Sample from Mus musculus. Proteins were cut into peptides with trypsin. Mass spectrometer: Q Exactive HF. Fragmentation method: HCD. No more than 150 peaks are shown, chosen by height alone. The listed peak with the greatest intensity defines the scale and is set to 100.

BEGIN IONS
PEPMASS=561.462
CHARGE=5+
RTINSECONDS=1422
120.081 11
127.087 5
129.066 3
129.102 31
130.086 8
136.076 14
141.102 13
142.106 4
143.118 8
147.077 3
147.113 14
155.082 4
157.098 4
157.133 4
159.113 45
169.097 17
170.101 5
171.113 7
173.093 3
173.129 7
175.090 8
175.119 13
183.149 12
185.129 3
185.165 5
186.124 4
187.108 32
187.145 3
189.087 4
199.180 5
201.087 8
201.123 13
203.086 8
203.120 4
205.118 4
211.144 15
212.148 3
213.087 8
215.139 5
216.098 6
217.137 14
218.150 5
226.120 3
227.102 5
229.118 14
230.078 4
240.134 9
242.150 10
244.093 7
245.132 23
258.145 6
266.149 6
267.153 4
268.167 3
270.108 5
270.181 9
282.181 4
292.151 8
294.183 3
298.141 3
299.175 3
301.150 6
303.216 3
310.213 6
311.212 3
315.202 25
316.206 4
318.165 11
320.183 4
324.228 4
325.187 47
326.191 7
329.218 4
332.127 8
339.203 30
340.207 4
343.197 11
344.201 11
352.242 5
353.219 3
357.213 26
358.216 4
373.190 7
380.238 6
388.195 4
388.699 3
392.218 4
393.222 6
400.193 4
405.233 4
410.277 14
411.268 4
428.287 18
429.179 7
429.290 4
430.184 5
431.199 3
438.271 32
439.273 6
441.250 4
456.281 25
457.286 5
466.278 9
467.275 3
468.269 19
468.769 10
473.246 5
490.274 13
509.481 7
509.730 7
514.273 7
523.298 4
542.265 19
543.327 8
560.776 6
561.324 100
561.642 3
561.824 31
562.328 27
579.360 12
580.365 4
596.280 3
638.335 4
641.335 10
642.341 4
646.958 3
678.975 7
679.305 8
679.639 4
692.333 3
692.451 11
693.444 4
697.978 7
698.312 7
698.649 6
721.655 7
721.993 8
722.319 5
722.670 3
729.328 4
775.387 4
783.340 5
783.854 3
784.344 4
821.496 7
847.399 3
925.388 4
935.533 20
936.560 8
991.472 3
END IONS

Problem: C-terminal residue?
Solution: The residue is lysine (K).

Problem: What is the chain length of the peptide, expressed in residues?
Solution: Number of residues: 27.

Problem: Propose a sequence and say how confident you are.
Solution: MAEPLVAGPDEKGETSAESEHDAHPAK
Assignment confidence: almost certain
Lower-ranked matches: nothing close

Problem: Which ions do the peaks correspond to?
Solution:
mz,ion
129.10,y1-H2O
130.09,y1-NH3
147.11,y1
175.09,a2
201.12,y2-NH3
203.09,b2
218.15,y2
315.20,y3
316.21,y3 isotope
332.13,b3
388.20,y7^2
388.70,y7^2 isotope
429.18,b4
514.27,a5
523.30,y5
542.27,b5
596.28,y11^2
638.34,y6
641.34,b6
642.34,b6 isotope
678.98,y19^3
679.31,y19^3 isotope
679.64,y19^3 2nd isotope
697.98,y20^3
698.31,y20^3 isotope
698.65,y20^3 2nd isotope
721.66,y21^3
721.99,y21^3 isotope
722.67,b21^3
775.39,y7
783.34,y15^2
847.40,y16^2
991.47,y9

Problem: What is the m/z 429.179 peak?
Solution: The ion at m/z 429.179 is b4, corresponding to the first 4 residues (MAEP), charge 1+.

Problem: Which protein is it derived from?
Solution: Na(+)/H(+) exchange regulatory cofactor NHE-RF3 (Pdzk1, Q9JIL4), residues 474 to 500.